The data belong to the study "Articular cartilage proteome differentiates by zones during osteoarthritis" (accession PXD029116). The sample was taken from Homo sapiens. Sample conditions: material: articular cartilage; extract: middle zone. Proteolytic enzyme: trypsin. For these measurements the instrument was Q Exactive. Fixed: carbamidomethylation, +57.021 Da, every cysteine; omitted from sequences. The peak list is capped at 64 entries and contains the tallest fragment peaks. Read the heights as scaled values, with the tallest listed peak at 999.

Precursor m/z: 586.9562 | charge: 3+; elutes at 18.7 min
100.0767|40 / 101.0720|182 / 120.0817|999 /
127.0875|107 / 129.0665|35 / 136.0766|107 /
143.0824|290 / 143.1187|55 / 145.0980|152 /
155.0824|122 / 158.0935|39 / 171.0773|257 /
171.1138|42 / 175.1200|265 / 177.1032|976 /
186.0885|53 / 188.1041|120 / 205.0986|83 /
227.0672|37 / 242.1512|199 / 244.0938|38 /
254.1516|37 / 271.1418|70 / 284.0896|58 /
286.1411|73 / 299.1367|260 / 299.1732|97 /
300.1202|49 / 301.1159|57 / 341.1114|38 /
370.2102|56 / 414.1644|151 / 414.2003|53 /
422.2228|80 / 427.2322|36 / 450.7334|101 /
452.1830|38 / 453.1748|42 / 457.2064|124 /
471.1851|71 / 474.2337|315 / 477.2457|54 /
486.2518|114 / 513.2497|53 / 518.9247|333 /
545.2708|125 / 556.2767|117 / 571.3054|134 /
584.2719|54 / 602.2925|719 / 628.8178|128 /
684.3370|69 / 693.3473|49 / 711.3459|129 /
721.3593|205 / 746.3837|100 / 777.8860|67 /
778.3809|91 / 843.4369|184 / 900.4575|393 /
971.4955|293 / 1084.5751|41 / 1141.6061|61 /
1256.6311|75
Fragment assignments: y1 +R at 175.12; y4 +P[Oxidation]GE at 474.23; y5 +A at 545.27; y6 +G at 602.29; y8 +P[Oxidation]K at 843.44; y8 2+ at 422.22; y9 +G at 900.46; y9 2+ at 450.73; y10 +A at 971.50; y10 2+ at 486.25; y11 +L at 1084.58; y12 +G at 1141.61; y12 2+ at 571.31; y13 +D at 1256.63; y13 2+ at 628.82; y15 2+ +GQ at 721.36; y16 2+ +P[Oxidation] at 777.89; y16 3+ at 518.92; b2 +GF at 205.10; y1-NH3 at 158.09; y4-NH3 at 457.21; y10-H2O 2+ at 477.25; y14-NH3 2+ at 684.34; a2 at 177.10; int(AG) at 129.07; int(P[Oxidation]G-CO) at 143.08; int(GL-CO) at 143.12; int(P[Oxidation]G) at 171.08; int(GL) at 171.11; int(GQ) at 186.09; int(P[Oxidation]K) at 242.15; int(QD) at 244.09; int(DGL) at 286.14; int(P[Oxidation]GQ) at 299.14; int(GP[Oxidation]K) at 299.17; int(P[Oxidation]GE) at 300.12; int(GQD) at 301.12; int(AGP[Oxidation]K) at 370.21; int(P[Oxidation]GQD) at 414.16; int(QDGL) at 414.20; int(P[Oxidation]GQDG) at 471.19; int(P[Oxidation]GQDGL) at 584.27; immonium Q at 101.07; immonium F at 120.08; y16 2+ M+1 at 778.38
Proposed sequence: GFP[Oxidation]GQDGLAGP[Oxidation]KGAP[Oxidation]GER
ID confidence: 0.75
Measured neutral mass: 1757.847 Da